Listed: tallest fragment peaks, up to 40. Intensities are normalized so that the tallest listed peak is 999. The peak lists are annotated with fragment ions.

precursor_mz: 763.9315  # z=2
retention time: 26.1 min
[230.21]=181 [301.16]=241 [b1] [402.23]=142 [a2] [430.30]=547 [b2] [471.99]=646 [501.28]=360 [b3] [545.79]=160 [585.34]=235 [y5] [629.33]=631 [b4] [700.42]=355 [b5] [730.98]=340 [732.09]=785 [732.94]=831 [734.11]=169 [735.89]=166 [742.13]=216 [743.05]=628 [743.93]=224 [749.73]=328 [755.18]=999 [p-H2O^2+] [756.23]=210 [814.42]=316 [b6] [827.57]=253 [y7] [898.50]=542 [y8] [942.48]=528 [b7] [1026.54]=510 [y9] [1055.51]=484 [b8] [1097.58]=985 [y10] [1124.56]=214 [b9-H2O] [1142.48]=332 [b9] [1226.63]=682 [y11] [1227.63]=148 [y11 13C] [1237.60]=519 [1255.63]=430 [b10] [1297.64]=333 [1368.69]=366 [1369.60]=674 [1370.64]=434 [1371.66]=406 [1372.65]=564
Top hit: (tmt)-AEAQANQISLPR
Confidence: high, 99%
Runners-up: -
Molecular formula: C62[13C]4H112N19[15N]O21
Calculated monoisotopic mass: 1525.8415 Da
Explained intensity: 52%
Backbone bonds with an ion: 10 of 11
From protein: COMM domain-containing protein 9 (Commd9, Q8K2Q0)
Taxon: Mus musculus
Precursor neutral mass: 1525.848 Da
Order taken from the database: P11-R12

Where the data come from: Species: Mus musculus. The digesting enzyme was trypsin. Tandem mass spectra were obtained on LTQ Orbitrap Velos by means of CID fragmentation. Expect fragment mass errors of up to 0.5 m/z.